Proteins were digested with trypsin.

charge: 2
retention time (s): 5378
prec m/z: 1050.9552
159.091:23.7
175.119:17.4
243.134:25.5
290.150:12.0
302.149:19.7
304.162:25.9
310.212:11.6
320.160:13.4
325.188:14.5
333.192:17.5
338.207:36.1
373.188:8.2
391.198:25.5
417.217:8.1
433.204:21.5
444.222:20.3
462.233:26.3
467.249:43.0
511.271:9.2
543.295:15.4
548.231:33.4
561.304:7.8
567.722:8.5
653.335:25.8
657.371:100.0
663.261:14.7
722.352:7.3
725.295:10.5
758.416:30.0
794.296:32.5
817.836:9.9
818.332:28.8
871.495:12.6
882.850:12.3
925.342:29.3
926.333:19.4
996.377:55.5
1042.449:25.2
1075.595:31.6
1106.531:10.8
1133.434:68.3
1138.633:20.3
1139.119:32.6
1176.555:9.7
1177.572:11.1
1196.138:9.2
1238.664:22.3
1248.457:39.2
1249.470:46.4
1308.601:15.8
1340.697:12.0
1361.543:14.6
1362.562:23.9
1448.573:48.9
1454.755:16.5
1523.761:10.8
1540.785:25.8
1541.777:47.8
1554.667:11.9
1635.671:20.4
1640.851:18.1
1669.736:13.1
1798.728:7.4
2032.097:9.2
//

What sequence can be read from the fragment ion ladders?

The precursor at m/z 1050.9552 with charge 2+ has a neutral mass of 2099.896 Da.

y-ion series, C-terminus onward, starting at 19.018 (water plus a proton):
y1 175.119: +156.101 = R
y2 304.162: +129.043 = E
y3 433.204: +129.042 = E
y4 548.231: +115.027 = D
y5 663.261: +115.030 = D
y6 794.296: +131.035 = M
y7 925.342: +131.046 = M
y8 996.377: +71.035 = A
y9 1133.434: +137.057 = H
y10 1248.457: +115.023 = D
y11 1361.543: +113.086 = L/I
y12 1448.573: +87.030 = S
Last y -> MH+ (whole peptide): 652.33 = residues left unassigned

b series, reading in from the N-terminus, initial value a proton (1.007):
b? 338.207: +337.200 = residues left unassigned
b? 467.249: +129.042 = E
b? 653.335: +186.086 = W

That gives [337.200 Da]EWSLDHAMMDDEER; these steps do not settle the rest. Mass does not tell L from I, so L stands for either.

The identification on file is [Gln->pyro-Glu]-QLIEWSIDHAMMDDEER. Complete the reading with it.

[Gln->pyro-Glu]-QLI weighs 337.200, for the gap of 337.200.
Whole peptide: calculated 2099.893 Da, measured 2099.896.

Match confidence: almost certain
Annotated peaks: 175.119 (y1), 304.162 (y2), 433.204 (y3), 548.231 (y4), 663.261 (y5), 794.296 (y6), 925.342 (y7), 996.377 (y8), 1133.434 (y9), 1248.457 (y10), 1361.543 (y11), 1448.573 (y12), 817.836 (y13++), 338.207 (b3), 467.249 (b4), 653.335 (b5), 722.352 (b6-H2O), 310.212 (a3), 1042.449 (precursor-NH3++), 243.134 (internal-IE), 159.091 (W immonium), 1249.470 (y10 isotope)
Likely interfering peptide: ATFAAVSNTYGFLTPNLWK [z=2] - 320.160 (b3), 333.192 (y2), 391.198 (b4), 462.233 (b5), 561.304 (b6), 657.371 (y5), 758.416 (y6), 1075.595 (y9), 1238.664 (y10), 1540.785 (y13)